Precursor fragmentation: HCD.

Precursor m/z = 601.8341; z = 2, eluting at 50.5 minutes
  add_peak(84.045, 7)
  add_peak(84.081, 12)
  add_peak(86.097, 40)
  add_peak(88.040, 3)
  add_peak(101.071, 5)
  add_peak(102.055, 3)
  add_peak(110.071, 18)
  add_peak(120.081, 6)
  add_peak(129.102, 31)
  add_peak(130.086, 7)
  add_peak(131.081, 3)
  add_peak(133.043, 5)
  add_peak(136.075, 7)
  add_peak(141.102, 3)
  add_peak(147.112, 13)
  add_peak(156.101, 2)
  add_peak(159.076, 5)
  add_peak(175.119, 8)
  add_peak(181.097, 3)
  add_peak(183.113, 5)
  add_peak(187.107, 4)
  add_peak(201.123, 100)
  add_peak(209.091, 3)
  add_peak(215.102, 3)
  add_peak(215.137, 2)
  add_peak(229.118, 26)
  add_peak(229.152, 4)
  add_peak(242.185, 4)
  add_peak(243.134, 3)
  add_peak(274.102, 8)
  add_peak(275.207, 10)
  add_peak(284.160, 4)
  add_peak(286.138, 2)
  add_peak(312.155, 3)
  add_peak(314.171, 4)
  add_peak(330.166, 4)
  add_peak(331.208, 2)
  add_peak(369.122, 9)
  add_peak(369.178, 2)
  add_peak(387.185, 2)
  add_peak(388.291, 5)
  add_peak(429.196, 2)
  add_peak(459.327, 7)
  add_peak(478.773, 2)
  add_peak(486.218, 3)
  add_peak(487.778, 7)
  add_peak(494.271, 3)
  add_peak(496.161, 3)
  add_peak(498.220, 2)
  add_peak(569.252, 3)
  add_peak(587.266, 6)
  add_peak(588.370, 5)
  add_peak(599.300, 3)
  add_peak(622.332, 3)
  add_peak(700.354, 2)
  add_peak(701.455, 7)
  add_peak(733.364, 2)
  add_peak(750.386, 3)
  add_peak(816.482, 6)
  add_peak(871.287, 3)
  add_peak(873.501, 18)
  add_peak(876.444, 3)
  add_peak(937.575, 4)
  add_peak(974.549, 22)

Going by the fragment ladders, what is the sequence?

Charge 2+ and m/z 601.8341 put the neutral mass of the precursor at 1201.654 Da.

y series, read from the C-terminus, starting from water plus a proton (19.018):
y1 147.112: +128.094 = K
y2 275.207: +128.095 = K
y3 388.291: +113.084 = L/I
y4 459.327: +71.036 = A
y5 588.370: +129.043 = E
y6 701.455: +113.085 = L/I
y7 816.482: +115.027 = D
y8 873.501: +57.019 = G
y9 974.549: +101.048 = T
MH+ - last y ion: 228.11 = a gap that could be D + L/I, or E + V, or M + P

We read the b series from the N-terminus, starting from a proton (1.007):
b2 229.118: +228.111 = a gap that could be D + L/I, or E + V, or M + P
b3 330.166: +101.048 = T
b4 387.185: +57.019 = G

Together the steps give (228.111 Da)TGDLEALKK, with each open stretch written as its mass. L = Leu or Ile.

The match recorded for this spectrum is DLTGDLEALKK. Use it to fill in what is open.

228.111: DL, 228.111 by calculation
The peptide's calculated mass is 1201.655 Da.

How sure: secure, 99%
Interpreted peaks: 84.045 E-H2O immonium, 84.081 K-NH3 immonium, 86.097 L/I immonium, 88.040 a1, 102.055 E immonium, 129.102 y1-H2O, 130.086 y1-NH3, 131.081 internal TG-CO, 147.112 y1, 159.076 internal TG, 201.123 a2, 215.137 internal LT, 229.118 b2, 242.185 internal LK, 243.134 internal LE, 274.102 internal TGD, 275.207 y2, 286.138 internal GDL, 312.155 b3-H2O, 314.171 internal LEA, 330.166 b3, 369.178 b4-H2O, 387.185 b4, 388.291 y3, 429.196 internal DLEA, 459.327 y4, 478.773 y9-H2O 2+, 487.778 y9 2+, 588.370 y5, 701.455 y6, 816.482 y7, 873.501 y8, 974.549 y9